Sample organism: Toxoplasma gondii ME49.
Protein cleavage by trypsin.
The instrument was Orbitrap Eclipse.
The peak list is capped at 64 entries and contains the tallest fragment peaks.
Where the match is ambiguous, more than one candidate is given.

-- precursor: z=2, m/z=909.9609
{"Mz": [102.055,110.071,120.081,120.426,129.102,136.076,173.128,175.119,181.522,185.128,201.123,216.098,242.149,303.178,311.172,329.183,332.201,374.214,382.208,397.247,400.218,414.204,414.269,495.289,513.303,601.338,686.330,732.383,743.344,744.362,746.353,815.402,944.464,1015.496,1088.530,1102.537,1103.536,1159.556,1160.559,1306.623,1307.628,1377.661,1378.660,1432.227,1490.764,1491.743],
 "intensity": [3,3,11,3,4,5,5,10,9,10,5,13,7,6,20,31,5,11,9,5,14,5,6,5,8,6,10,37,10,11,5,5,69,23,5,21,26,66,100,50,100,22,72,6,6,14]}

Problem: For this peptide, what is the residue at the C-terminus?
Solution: Arginine, written R.

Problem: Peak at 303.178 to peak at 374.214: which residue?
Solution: A gap of 71.036 fits alanine (A), residue mass 71.037.

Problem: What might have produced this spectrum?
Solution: LSQLAFGSAPDMAGVAAGR [very strong]

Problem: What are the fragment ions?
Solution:
* 120.081 = imm. F
* 173.128 = a2
* 175.119 = y1
* 185.128 = internal-LA
* 201.123 = b2
* 216.098 = internal-SQ
* 242.149 = internal-QL
* 303.178 = y3
* 311.172 = b3-18
* 329.183 = b3
* 374.214 = y4
* 400.218 = internal-SQLA
* 495.289 = b5-18
* 513.303 = b5
* 601.338 = y7
* 732.383 = y8
* 944.464 = y10
* 1015.496 = y11
* 1102.537 = y12
* 1103.536 = y12 M+1
* 1159.556 = y13
* 1306.623 = y14
* 1377.661 = y15

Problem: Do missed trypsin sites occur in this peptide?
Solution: Zero missed sites.